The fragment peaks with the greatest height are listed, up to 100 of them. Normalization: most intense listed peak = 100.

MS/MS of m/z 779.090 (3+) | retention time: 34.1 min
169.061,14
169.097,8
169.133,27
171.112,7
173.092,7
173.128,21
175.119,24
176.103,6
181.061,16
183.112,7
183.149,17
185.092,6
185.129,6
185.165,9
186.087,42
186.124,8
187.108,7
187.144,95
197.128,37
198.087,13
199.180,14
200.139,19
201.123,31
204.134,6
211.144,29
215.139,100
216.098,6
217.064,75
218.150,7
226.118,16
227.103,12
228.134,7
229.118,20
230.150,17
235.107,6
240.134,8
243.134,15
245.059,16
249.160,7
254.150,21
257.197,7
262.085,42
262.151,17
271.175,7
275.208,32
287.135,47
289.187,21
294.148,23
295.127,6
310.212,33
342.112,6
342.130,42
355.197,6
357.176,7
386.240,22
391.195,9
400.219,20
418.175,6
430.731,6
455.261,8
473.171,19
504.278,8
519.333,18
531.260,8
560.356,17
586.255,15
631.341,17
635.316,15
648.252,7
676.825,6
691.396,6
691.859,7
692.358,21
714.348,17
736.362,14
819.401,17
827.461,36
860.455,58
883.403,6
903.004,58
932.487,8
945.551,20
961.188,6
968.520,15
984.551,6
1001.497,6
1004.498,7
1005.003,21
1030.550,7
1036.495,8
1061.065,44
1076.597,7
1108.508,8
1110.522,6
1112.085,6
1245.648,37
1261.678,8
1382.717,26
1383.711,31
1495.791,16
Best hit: LTGQMPLVLHGGTGIPEDMIKK, probability 0.90
Calculated monoisotopic mass: 2334.2440 Da
Explained intensity: 46%
Backbone bonds with an ion: 9 of 21
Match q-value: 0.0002
Organism: Roseburia intestinalis
Peak annotations: a2 = 187.144, b2-H2O = 197.128, int(GGT-H2O) = 198.087, b2 = 215.139, int(GGT) = 216.098, b3-H2O = 254.150, y2-H2O = 257.197, y2 = 275.208, int(TGQ) = 287.135, int(PLV) = 310.212, int(PED) = 342.130, b4 = 400.219, int(TGQM) = 418.175, y7^2 = 430.731, int(PEDM) = 473.171, y4 = 519.333, b5 = 531.260, int(PLVLH) = 560.356, int(PEDMI) = 586.255, y13^2 = 691.859, int(PEDMIK) = 714.348, y7 = 860.455, y17^2 = 903.004, y18^2 = 968.520, y20^2 = 1061.065, y12 = 1245.648, y13 = 1382.717, y13+i = 1383.711, y14 = 1495.791

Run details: Biological source: Roseburia intestinalis L1-82. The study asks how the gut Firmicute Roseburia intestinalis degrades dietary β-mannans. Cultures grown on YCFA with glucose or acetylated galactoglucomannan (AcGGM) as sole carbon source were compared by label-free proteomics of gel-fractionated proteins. Experimental condition: strain: L1-82; genome: PRJNA30005; medium: YCFA with 0.5% acetylated galactoglucomannan; time: mid-exponential phase. The protease here was trypsin. Instrument: Q Exactive; fragmentation: HCD.